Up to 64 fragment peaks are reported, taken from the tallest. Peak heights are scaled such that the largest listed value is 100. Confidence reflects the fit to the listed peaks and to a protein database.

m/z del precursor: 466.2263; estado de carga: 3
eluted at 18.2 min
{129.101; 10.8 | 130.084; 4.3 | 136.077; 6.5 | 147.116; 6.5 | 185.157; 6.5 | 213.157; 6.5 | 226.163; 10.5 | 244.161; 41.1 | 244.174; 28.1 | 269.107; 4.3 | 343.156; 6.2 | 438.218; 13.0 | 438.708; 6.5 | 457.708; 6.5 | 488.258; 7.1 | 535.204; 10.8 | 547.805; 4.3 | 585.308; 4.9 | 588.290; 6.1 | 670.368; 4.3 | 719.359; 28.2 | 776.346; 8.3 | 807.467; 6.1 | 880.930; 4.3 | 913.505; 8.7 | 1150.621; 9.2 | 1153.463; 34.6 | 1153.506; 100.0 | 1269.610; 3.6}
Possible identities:
- HMEHIQVYDPK (99%)
Molecular formula: C62H93N17O18S
Calculated monoisotopic mass: 1395.6605 Da
Matched intensity: 50%
Bonds covered: 5 of 10
Order taken from the database: H1-M2, E3-H4, I5-Q6, Y8-D9, P10-K11
Marked peaks: b9 1153.506, y2 244.161, b7++ 438.218, y1-H2O 129.101, b4 535.204, b6 776.346, Imm-Y 136.077, y1-NH3 130.084, b2 269.107

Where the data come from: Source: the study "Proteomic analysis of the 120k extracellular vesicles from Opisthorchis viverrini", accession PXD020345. The sample originates from Opisthorchis viverrini. Vesicles from adult fluke culture medium purified by ultracentrifugation and an iodixanol gradient; trypsin shaving, sonication cargo release, Triton/SDS membrane solubilisation; in-gel digestion (5 slices); Eksigent nanoLC C18, TripleTOF 6600, positive mode, information-dependent acquisition. The sample: material: 120k extracellular vesicles from adult worm excretory/secretory products; medium: RPMI 1640 with 1% glucose; extract: surface peptides (trypsin shaving). The proteins underwent trypsin digestion. The mass spectrometer was TripleTOF 6600.